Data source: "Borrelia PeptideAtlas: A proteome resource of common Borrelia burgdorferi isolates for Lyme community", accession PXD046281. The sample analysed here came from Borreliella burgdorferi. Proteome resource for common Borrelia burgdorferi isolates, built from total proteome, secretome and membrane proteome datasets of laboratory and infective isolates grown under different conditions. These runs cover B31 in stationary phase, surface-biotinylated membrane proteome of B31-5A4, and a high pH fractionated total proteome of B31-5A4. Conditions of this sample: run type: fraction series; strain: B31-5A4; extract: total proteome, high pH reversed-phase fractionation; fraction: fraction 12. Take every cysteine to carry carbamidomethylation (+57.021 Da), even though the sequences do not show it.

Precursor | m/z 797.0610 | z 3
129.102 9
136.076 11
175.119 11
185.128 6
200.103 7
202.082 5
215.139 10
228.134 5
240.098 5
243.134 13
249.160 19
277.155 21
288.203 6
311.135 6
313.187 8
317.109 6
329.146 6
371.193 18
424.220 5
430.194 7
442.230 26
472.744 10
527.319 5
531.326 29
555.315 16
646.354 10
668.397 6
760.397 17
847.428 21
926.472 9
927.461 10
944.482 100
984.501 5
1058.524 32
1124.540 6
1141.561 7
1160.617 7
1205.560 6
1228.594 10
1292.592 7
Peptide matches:
#1 IEQAILNSDLSM(ox)NPSNDGSVIR (99%)
Elemental formula: C98H165N29O38S; Monoisotopic mass: 2388.1591 Da; Bond coverage: 16 of 21; Observed mass: 2388.161 Da
Ions assigned:
  175.119 y1
  185.128 int. AI
  200.103 int. QA
  202.082 int. NS
  215.139 a2
  228.134 int. LN
  243.134 b2
  288.203 y2
  311.135 int. EQA-H2O
  313.187 int. QAI
  317.109 int. NSD
  329.146 int. EQA
  371.193 b3
  424.220 y8^2
  430.194 int. LNSD
  442.230 b4
  472.744 y9^2
  527.319 a5
  531.326 y5
  555.315 b5
  646.354 y6
  668.397 b6
  760.397 y7
  847.428 y8
  926.472 y9-H2O
  927.461 y9-NH3
  944.482 y9
  984.501 b9
  1058.524 y10
  1141.561 y11-CH4SO
  1205.560 y11
  1228.594 y12-CH4SO
  1292.592 y12